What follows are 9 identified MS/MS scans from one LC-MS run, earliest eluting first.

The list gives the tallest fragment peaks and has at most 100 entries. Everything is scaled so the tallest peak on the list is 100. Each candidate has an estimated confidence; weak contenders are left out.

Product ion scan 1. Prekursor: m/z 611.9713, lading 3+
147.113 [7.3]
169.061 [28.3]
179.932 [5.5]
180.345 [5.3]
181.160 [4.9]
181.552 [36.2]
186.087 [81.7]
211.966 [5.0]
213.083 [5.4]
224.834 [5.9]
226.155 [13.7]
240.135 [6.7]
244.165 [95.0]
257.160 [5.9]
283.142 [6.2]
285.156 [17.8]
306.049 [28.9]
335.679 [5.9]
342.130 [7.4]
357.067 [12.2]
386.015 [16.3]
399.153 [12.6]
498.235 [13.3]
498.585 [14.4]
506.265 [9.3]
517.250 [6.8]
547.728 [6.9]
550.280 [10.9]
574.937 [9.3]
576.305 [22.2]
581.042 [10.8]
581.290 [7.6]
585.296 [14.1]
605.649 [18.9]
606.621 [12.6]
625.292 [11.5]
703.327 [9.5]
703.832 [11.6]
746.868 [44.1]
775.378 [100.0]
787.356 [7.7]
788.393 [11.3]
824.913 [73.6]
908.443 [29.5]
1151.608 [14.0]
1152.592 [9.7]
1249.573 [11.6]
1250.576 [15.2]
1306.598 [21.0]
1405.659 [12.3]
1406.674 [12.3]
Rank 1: GQVGPEDPKGQVGPEDPK
Match probability: 90%
Elemental formula: C78H124N22O29 | Cleavages seen: 7 of 17 | Measured neutral mass: 1832.892 Da
Annotation: y15++ (775.378) | y2+ (244.165) | b2+ (186.087) | y16++ (824.913) | y14++ (746.868) | b9+ (908.443) | b2-NH3+ (169.061) | y11++ (576.305) | b3+ (285.156) | y11+ (1151.608) | y2-H2O+ (226.155) | internal-GPED (399.153) | y16+++ (550.280) | b16-NH3++ (787.356) | internal-PED (342.130) | y1+ (147.113) | a3+ (257.160)

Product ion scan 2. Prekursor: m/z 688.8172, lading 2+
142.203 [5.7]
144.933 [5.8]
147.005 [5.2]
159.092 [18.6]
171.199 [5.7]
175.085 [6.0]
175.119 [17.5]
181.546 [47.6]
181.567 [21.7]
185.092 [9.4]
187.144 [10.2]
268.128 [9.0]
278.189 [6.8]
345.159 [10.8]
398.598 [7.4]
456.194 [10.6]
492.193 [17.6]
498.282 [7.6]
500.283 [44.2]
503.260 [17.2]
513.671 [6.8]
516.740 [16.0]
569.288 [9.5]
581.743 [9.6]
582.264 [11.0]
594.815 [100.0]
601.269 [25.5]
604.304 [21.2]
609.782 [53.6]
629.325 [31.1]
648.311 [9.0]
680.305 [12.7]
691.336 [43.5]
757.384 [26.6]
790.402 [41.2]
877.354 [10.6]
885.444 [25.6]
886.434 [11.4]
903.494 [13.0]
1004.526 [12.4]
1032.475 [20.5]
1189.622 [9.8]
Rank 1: SAWM[Oxidation]QQEPVER
Match probability: 99%
Elemental formula: C58H89N17O20S | Cleavages seen: 7 of 10 | Measured neutral mass: 1375.620 Da
Annotation: y9++ (609.782) | y4+ (500.283) | y5+ (629.325) | y6+ (757.384) | y7+ (885.444) | y9-NH3++ (601.269) | y8+ (1032.475) | Imm-W (159.092) | b4+ (492.193) | y1+ (175.119) | y8++ (516.740) | p-NH3++ (680.305) | b3+ (345.159) | b7+ (877.354)

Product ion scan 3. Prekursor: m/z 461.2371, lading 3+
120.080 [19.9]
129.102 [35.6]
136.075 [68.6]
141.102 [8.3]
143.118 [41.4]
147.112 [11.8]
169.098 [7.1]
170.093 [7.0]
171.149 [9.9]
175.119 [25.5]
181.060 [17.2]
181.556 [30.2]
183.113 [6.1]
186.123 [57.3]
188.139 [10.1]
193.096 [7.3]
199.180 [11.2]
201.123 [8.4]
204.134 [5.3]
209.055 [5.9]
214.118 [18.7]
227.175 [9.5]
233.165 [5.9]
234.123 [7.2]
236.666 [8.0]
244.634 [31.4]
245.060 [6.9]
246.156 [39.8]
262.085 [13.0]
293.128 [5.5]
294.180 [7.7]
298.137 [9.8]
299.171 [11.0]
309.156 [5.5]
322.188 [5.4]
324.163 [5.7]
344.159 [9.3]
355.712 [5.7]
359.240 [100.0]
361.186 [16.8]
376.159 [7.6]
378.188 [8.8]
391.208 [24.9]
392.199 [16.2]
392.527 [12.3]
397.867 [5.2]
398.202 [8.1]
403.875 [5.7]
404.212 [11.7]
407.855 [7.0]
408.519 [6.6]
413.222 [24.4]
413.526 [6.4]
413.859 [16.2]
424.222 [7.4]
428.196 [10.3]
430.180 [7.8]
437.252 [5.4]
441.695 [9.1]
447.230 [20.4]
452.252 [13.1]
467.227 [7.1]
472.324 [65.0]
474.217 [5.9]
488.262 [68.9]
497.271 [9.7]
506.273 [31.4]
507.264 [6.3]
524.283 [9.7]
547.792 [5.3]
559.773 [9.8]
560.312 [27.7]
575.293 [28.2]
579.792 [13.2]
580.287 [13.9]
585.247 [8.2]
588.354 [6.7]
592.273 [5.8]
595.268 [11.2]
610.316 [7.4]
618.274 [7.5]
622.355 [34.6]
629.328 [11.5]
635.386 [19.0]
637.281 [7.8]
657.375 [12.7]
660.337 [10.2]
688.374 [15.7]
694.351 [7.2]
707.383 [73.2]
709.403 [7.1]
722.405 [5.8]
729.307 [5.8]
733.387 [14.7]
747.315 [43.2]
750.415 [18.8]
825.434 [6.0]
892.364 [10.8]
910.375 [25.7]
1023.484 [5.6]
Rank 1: GSEKTDEYLLAR
Match probability: 99%
Elemental formula: C59H96N16O22 | Cleavages seen: 7 of 11 | Measured neutral mass: 1380.689 Da
Annotation: y3+ (359.240) | Imm-Y (136.075) | y4+ (472.324) | b7+ (747.315) | y2+ (246.156) | b8+ (910.375) | y1+ (175.119) | y10+++ (413.222) | y5+ (635.386) | b8-H2O+ (892.364) | b10-H2O++ (559.773) | y4++ (236.666) | b6+ (618.274) | y10-H2O++ (610.316) | internal-EKTD (474.217) | b7-H2O+ (729.307)

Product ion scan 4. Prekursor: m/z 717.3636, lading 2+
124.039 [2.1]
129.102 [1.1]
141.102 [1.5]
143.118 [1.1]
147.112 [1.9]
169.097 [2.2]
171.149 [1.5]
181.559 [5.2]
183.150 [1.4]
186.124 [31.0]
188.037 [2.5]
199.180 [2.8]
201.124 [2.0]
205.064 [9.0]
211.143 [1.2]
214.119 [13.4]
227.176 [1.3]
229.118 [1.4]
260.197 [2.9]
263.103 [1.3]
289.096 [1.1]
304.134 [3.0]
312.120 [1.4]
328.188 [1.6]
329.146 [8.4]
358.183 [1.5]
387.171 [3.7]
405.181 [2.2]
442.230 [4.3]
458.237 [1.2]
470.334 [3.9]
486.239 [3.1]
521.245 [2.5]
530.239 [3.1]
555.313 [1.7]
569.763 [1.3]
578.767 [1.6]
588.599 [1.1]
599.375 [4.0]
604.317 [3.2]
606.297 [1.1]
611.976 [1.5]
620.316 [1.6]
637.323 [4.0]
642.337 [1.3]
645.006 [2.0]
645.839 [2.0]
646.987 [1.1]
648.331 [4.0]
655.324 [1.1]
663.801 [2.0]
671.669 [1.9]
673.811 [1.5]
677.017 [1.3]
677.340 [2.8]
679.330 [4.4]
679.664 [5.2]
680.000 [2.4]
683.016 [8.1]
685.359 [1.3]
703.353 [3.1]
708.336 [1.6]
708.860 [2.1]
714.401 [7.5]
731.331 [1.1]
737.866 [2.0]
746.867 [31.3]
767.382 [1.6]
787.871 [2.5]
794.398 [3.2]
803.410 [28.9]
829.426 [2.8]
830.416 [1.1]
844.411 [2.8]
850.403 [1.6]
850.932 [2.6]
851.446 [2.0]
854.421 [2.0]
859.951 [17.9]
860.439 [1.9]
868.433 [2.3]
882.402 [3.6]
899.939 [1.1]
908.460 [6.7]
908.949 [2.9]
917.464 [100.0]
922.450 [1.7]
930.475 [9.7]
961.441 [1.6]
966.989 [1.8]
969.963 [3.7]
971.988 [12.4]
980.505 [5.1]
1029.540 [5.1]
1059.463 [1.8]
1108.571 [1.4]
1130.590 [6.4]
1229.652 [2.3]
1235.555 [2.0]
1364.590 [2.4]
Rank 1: GM[Oxidation]VTVTDPDLIEK
Match probability: 90%
Elemental formula: C61H104N14O23S | Cleavages seen: 7 of 12 | Measured neutral mass: 1432.713 Da
Annotation: y8+ (930.475) | b2+ (205.064) | y6+ (714.401) | y10+ (1130.590) | y9+ (1029.540) | b4-H2O+ (387.171) | b5-H2O+ (486.239) | b3+ (304.134) | y7+ (829.426) | y11+ (1229.652) | b4+ (405.181) | y1+ (147.112) | p-CH4SO++ (685.359) | y1-H2O+ (129.102)

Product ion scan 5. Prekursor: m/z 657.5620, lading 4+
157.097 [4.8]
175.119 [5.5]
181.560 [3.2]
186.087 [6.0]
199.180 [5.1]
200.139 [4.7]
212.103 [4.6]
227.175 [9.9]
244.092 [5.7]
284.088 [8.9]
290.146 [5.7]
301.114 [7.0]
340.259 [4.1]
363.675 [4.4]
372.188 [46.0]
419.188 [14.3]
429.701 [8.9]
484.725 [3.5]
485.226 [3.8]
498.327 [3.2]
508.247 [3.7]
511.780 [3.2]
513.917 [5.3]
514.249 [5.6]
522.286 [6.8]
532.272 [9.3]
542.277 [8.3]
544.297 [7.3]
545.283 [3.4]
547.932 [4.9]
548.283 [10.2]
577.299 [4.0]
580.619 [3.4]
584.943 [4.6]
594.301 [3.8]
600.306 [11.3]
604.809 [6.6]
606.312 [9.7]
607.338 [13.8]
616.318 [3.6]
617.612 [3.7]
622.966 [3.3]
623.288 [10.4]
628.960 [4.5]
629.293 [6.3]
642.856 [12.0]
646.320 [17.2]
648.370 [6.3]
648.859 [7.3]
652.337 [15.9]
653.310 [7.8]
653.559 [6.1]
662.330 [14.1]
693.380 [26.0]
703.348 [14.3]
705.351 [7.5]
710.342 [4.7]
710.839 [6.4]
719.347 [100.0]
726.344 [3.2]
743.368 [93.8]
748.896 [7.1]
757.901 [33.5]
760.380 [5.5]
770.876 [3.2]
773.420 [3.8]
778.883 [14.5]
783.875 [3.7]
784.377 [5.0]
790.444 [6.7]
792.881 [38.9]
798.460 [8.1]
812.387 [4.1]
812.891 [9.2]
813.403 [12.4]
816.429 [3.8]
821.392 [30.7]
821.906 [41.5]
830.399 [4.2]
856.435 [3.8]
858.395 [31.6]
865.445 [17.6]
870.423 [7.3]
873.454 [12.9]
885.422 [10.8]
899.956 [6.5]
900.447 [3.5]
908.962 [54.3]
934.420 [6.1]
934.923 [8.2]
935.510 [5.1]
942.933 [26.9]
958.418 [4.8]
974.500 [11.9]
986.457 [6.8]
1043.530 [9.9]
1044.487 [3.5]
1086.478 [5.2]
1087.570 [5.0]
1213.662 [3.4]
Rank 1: GNLRPFIHSADDNFGQDPNIEDR
Match probability: 99%
Elemental formula: C112H167N35O39 | Cleavages seen: 14 of 22 | Measured neutral mass: 2626.219 Da
Annotation: b13++ (719.347) | y6+ (743.368) | y6++ (372.188) | b14++ (792.881) | y7+ (858.395) | b15++ (821.392) | b17++ (942.933) | y5+ (646.320) | y3+ (419.188) | b12++ (662.330) | b16++ (885.422) | y4+ (532.272) | y7++ (429.701) | b17-NH3++ M+1 (934.923) | b7+ (798.460) | p-NH3++++ (653.310) | internal-GQD (301.114) | y8+ (986.457) | b11++ (604.809) | b13-NH3++ (710.839) | y5-NH3+ (629.293) | b17-NH3++ (934.420) | p-NH3++++ M+1 (653.559) | internal-GQ (186.087) | y2+ (290.146) | internal-QD (244.092) | y1+ (175.119) | b14-H2O++ M+1 (784.377) | b15+++ (547.932) | b13-H2O++ (710.342) | internal-PN (212.103) | b17+++ (628.960) | y6-NH3++ (363.675) | b15-H2O++ (812.387) | y8-H2O++ M+1 (485.226) | b14-H2O++ (783.875) | y8-H2O++ (484.725) | b9++ (511.780) | y6-NH3+ (726.344)

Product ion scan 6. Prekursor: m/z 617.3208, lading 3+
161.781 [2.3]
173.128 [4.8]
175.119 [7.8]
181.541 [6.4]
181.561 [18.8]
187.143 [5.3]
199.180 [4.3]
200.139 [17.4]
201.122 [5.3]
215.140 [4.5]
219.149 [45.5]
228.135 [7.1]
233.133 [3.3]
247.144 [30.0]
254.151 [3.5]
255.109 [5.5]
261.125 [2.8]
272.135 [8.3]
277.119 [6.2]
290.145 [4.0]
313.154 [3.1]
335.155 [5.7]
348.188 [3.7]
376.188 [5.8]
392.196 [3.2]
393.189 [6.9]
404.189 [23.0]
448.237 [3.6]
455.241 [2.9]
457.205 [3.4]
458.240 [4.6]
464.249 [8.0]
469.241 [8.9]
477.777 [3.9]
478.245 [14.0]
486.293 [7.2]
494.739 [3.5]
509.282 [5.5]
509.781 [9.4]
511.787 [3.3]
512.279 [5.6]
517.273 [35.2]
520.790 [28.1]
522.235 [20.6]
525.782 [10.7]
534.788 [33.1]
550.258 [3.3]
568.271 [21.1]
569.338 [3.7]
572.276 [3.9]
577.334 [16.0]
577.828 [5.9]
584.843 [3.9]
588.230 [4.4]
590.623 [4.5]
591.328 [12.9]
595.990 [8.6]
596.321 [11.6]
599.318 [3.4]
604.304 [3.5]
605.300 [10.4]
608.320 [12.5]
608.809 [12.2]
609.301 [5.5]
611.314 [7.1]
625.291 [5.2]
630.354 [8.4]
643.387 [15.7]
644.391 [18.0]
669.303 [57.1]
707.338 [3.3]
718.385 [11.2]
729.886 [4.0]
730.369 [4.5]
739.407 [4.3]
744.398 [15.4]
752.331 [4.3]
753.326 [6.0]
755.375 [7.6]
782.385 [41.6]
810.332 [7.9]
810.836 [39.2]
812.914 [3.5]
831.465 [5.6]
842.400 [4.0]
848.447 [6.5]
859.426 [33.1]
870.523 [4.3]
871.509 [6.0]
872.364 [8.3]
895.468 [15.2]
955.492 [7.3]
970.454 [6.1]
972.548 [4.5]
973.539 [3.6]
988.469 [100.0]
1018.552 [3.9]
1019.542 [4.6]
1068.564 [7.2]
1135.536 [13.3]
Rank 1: DRPKEESLLLFEAM[Oxidation]R
Match probability: 99%
Elemental formula: C80H132N22O26S | Cleavages seen: 9 of 14 | Measured neutral mass: 1848.941 Da
Annotation: y5+ (669.303) | y6+ (782.385) | b9++ (534.788) | y4+ (522.235) | y7+ (895.468) | b8++ (478.245) | b10++ (591.328) | b5-H2O+ (608.320) | p-CH4SO+++ M+1 (596.321) | y6-CH4SO+ (718.385) | b9-H2O++ (525.782) | y5-CH4SO+ (605.300) | b8-H2O++ (469.241) | p-CH4SO+++ (595.990) | b2+ (272.135) | y1+ (175.119) | b6+ (755.375) | b8+ (955.492) | b9+ (1068.564) | p-H2O+++ (611.314) | y3+ (393.189) | y5++ (335.155) | b2-NH3+ (255.109) | b5-NH3+ (609.301) | b7+ (842.400) | y7++ (448.237) | y10-NH3++ (604.304)

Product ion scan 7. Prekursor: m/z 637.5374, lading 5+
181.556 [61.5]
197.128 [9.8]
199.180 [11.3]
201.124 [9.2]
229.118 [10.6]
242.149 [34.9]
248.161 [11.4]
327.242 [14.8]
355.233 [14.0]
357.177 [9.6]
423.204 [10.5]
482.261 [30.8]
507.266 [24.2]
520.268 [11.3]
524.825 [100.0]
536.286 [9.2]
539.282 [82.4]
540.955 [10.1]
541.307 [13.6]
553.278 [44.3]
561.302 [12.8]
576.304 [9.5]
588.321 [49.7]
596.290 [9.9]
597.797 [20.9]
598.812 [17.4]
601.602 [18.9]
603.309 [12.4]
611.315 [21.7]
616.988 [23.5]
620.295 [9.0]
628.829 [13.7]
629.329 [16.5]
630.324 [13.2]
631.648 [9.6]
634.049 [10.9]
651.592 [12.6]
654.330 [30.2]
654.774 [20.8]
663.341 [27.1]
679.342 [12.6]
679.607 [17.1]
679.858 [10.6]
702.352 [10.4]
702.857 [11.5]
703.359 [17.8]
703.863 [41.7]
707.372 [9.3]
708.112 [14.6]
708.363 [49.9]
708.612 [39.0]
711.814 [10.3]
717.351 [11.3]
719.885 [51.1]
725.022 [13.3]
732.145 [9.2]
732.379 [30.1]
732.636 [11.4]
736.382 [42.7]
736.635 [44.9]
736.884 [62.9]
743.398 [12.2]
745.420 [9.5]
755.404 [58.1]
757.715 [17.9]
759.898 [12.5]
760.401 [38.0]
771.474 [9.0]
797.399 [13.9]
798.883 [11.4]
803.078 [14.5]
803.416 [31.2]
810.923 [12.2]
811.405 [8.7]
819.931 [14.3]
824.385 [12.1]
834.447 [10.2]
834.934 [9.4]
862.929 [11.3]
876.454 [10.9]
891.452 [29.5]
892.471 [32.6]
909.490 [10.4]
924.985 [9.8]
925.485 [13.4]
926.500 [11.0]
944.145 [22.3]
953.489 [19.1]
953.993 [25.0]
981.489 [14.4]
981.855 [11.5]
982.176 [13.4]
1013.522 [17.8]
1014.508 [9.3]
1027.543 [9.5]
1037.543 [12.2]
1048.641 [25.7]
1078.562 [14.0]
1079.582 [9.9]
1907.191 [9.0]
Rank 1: AGILDLGHPIYQGPNQALEDNKGHLAVQSK
Match probability: 90%
Elemental formula: C140H223N41O44 | Cleavages seen: 10 of 29 | Measured neutral mass: 3182.651 Da
Annotation: y14++ (755.404) | y13++ (719.885) | b14-NH3++ (708.363) | b3+ (242.149) | y22+++ M+1 (803.416) | y12-H2O++ (654.330) | y12++ (663.341) | y18++ M+1 (953.993) | y17+++ (616.988) | y18++ (953.489) | y22+++ (803.078) | b4+ (355.233) | y10++ (541.307) | y17++ M+1 (925.485) | y15-NH3++ (810.923) | y16++ (876.454) | y17++ (924.985)

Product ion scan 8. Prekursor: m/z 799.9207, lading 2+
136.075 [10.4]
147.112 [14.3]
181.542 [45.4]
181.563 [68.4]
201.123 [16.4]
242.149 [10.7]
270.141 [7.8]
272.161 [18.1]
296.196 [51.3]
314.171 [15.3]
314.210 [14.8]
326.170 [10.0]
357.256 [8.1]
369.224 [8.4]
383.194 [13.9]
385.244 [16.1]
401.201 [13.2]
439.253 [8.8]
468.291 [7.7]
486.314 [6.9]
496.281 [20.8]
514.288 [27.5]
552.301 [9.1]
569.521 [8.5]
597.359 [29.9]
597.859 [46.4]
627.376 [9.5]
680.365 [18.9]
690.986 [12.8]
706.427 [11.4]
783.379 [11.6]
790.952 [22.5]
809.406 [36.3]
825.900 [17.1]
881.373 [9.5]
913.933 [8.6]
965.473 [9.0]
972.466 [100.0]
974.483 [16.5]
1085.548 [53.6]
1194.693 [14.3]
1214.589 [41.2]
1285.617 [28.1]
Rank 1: LSLAEIYEQEYLK
Match probability: 99%
Elemental formula: C74H115N15O24 | Cleavages seen: 9 of 12 | Measured neutral mass: 1597.827 Da
Annotation: y7+ (972.466) | y8+ (1085.548) | b3-H2O+ (296.196) | y9+ (1214.589) | y6+ (809.406) | y10+ (1285.617) | b5+ (514.288) | b5-H2O+ (496.281) | y5+ (680.365) | internal-SLA (272.161) | b2+ (201.123) | b4+ (385.244) | internal-LAE (314.171) | b3+ (314.210) | y1+ (147.112) | internal-SLAE (401.201) | Imm-Y (136.075) | b6+ (627.376) | y4+ (552.301)

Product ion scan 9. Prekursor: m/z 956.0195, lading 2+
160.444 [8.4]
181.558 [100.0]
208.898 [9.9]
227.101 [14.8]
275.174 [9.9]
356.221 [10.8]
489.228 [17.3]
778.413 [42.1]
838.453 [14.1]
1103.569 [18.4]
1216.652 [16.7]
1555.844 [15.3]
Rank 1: LLEPELLQEISEIEQK
Match probability: 90%
Elemental formula: C85H143N19O30 | Cleavages seen: 4 of 15 | Measured neutral mass: 1910.024 Da
Annotation: y9+ (1103.569) | y10+ (1216.652) | y13+ (1555.844) | b3+ (356.221) | y2+ (275.174)

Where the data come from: The sample originates from Mus musculus. Immortalized mouse bone-marrow-derived macrophages were stimulated with hexa-acylated Kdo2-lipid A or tetra-acylated lipid IVa extracellularly, by transfection, or by Pam3CSK4 priming followed by transfection (non-canonical inflammasome stimulation), and profiled by label-free proteomics. These runs are a pilot comparing acyloxyacyl hydrolase (AOAH) knockout and wild-type macrophages under double stimulation with Kdo2-lipid A. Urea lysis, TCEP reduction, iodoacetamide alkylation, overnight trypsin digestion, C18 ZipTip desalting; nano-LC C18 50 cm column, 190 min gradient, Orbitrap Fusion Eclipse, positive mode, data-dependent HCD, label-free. enzyme=trypsin. Ions fragmented via HCD.